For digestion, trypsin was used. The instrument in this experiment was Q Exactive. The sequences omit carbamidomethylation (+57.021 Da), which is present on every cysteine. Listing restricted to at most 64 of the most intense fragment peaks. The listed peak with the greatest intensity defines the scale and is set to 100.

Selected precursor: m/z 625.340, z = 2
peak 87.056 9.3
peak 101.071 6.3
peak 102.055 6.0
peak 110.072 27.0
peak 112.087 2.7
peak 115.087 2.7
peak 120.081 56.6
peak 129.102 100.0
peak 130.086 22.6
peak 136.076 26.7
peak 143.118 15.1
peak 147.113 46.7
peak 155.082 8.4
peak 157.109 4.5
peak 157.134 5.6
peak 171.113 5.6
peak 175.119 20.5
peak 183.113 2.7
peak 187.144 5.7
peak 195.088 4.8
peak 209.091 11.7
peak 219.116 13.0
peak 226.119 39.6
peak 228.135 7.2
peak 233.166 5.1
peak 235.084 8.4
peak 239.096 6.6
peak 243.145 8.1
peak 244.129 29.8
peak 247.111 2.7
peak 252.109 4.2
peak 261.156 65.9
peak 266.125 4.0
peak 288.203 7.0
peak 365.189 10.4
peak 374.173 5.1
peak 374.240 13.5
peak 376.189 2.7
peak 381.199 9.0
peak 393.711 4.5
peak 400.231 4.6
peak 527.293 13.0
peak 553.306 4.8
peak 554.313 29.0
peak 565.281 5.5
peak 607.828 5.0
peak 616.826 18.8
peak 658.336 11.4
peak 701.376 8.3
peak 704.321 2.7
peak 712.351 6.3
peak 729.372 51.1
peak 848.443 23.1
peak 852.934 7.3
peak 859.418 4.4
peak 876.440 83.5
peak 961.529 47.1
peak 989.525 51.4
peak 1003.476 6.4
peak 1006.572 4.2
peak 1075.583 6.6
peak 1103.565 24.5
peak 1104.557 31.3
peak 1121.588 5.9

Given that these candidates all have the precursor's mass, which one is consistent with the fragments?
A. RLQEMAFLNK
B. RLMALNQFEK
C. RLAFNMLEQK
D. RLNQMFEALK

Option A: RLQEMAFLNK. Matches among the b and y ions: 10 for A, 2 for B, 2 for C and 2 for D.

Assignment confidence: 0.99
Fragment assignments:
87.056 → imm N
101.071 → imm Q
102.055 → imm E
112.087 → imm R-NH3
120.081 → imm F
129.102 → y1-H2O
130.086 → y1-NH3
147.113 → y1
228.135 → int. LN
243.145 → y2-H2O
244.129 → y2-NH3
261.156 → y2
365.189 → b6²⁺
374.240 → y3
527.293 → b4
616.826 → precursor-NH3²⁺
658.336 → b5
701.376 → a6
712.351 → b6-NH3
729.372 → b6
848.443 → a7
859.418 → b7-NH3
876.440 → b7
961.529 → a8
989.525 → b8
1103.565 → b9